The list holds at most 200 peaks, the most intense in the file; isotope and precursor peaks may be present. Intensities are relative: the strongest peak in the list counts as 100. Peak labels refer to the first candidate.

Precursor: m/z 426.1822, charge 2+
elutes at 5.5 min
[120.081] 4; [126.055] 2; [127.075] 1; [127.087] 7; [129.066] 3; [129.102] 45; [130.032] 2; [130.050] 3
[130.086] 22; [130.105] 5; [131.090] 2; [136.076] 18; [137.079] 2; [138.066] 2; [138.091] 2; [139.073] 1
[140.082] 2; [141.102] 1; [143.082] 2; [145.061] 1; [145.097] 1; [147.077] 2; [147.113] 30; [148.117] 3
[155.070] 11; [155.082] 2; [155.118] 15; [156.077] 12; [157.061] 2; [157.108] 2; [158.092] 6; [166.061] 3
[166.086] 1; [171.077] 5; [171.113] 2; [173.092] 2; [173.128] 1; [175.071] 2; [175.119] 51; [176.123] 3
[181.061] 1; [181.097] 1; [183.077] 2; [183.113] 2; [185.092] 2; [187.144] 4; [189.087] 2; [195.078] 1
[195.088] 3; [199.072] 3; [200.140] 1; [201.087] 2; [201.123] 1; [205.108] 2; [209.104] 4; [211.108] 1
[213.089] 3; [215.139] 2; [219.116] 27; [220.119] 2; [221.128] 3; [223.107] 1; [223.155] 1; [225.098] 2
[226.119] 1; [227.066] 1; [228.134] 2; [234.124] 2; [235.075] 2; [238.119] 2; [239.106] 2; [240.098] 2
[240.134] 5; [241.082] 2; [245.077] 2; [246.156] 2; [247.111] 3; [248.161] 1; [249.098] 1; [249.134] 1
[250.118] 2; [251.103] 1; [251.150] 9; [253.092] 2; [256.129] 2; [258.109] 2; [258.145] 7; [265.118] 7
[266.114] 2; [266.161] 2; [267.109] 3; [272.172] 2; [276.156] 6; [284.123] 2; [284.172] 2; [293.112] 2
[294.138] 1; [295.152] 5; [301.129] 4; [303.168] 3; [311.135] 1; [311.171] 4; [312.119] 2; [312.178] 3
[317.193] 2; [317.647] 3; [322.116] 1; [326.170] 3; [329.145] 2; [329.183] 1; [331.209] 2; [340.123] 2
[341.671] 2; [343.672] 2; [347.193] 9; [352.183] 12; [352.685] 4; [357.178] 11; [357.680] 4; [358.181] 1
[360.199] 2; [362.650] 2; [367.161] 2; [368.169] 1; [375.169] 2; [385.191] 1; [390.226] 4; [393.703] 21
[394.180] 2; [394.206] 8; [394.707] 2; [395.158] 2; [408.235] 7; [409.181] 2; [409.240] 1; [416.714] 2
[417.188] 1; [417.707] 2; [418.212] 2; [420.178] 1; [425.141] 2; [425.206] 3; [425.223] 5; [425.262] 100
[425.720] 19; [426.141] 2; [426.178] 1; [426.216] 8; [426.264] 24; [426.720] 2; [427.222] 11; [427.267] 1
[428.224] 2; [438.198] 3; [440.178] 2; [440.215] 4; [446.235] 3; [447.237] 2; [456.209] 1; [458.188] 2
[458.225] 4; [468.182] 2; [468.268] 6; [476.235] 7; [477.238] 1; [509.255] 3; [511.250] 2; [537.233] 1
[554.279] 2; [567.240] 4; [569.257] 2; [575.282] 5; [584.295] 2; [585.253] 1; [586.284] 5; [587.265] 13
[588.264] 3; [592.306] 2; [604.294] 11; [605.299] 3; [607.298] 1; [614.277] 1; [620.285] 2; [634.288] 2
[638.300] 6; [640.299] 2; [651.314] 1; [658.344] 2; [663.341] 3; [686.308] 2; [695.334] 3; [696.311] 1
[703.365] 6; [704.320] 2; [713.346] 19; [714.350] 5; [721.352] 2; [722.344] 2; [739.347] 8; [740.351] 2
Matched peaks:
175.119 y1
158.092 y1-NH3
575.282 y5
213.089 b2-CH4SO
176.123 y1 iso1
446.235 y4
157.108 y1-H2O
246.156 y2
394.180 precursor-CH4SO++
704.320 y6
317.193 y3
686.308 y6-H2O
447.237 y4 iso1
428.224 y4-H2O
Top hit: M(ox)EEEAAR (90%)
PTMs: oxidation on M1
Elemental formula: C32H54N10O15S
Error: +0.9 ppm
Matched intensity: 9%
Cleavages seen: 6 of 6
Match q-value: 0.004
Source protein: GRB10-interacting GYF protein 2 (GIGYF2, Q6Y7W6)
Residues: 868-874
Measured neutral mass: 850.350 Da
Probably mixed in: M(ox)VQEAEK, charge 2, m/z 425.70; its peaks: y1 147.113, b2 247.111, y2 276.156, y3 347.193, b3 375.169, y4 476.235, y5 604.294, y6 703.365

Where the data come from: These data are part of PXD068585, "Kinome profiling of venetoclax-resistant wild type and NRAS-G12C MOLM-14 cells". The sample was taken from Homo sapiens. Sample details: strain: MOLM-14; material: cells; genotype: NRAS G12C; extract: multiplexed kinase inhibitor bead enrichment. The protein sample was treated with trypsin for digestion. These are HCD spectra acquired on Q Exactive HF.